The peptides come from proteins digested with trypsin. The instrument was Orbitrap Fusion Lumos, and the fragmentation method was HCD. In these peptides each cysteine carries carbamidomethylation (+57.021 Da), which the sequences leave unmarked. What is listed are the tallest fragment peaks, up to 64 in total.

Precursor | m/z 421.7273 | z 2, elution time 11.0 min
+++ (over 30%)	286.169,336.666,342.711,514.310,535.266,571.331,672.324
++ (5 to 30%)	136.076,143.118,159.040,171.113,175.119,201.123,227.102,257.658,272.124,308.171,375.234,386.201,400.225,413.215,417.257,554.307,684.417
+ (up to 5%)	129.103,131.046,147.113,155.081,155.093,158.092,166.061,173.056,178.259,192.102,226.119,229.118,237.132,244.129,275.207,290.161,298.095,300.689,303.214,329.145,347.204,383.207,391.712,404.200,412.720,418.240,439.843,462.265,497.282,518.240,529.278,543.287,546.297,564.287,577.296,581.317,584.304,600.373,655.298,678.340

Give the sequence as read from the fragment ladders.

Precursor m/z 421.7273, charge 2+, neutral mass 841.440 Da.

y series from the C-terminal end, starting value H2O + H+ (19.018):
y1 175.119: +156.101 = R
y2 303.214: +128.095 = K
y3 417.257: +114.043 = N
y4 514.310: +97.053 = P
y5 571.331: +57.021 = G
y6 684.417: +113.086 = L/I
Mass difference, last y ion to MH+: 158.03 = D with the terminal +43.01

Beginning at a proton (1.007), read the b ions from the N-terminus:
b1 159.040: +158.033 = D with the terminal +43.01
b2 272.124: +113.084 = L/I
b3 329.145: +57.021 = G

(carb)-DIGPNKR matches; calculated mass 841.441 Da. Telling L from I takes more than these masses.

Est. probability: 85%
Peaks accounted for: 175.119 (y1); 303.214 (y2); 417.257 (y3); 514.310 (y4); 257.658 (y4++); 571.331 (y5); 286.169 (y5++); 684.417 (y6); 342.711 (y6++); 159.040 (b1); 272.124 (b2); 329.145 (b3); 158.092 (y1-NH3); 497.282 (y4-NH3); 554.307 (y5-NH3); 131.046 (a1); 244.129 (a2); 412.720 (p-H2O++); 413.215 (p-NH3++); 143.118 (int(IG-CO)); 155.081 (int(GP)); 171.113 (int(IG))